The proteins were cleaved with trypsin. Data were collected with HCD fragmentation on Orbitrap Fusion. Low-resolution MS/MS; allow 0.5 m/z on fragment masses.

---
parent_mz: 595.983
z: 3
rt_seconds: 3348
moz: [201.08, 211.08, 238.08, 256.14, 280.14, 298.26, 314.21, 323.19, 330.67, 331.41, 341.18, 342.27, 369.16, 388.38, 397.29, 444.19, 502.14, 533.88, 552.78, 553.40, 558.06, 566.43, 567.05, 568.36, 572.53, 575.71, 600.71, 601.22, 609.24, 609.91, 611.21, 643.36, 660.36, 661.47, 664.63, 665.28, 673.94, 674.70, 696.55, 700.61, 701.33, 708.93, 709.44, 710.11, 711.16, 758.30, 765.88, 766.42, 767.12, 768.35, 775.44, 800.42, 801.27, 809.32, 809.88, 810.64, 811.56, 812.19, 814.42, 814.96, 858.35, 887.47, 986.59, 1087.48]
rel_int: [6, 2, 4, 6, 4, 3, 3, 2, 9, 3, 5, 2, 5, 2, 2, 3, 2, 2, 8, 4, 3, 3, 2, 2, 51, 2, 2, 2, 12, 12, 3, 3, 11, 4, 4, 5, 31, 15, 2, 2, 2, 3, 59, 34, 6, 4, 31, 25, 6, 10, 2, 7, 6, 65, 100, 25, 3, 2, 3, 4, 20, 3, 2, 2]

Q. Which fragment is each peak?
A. 238.08 = b3-H2O, 256.14 = b3, 314.21 = y2-NH3, 330.67 = y5²⁺, 369.16 = b4, 444.19 = y3, 552.78 = y9²⁺, 572.53 = y15³⁺, 609.24 = y10²⁺, 643.36 = y5-NH3, 660.36 = y5, 661.47 = y5 M+1, 673.94 = y11²⁺, 709.44 = y12²⁺, 765.88 = y13²⁺, 775.44 = y6, 809.88 = y14²⁺, 858.35 = y15²⁺, 887.47 = y7-NH3

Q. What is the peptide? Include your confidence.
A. APSLAELTVEDSELRR, probability 99%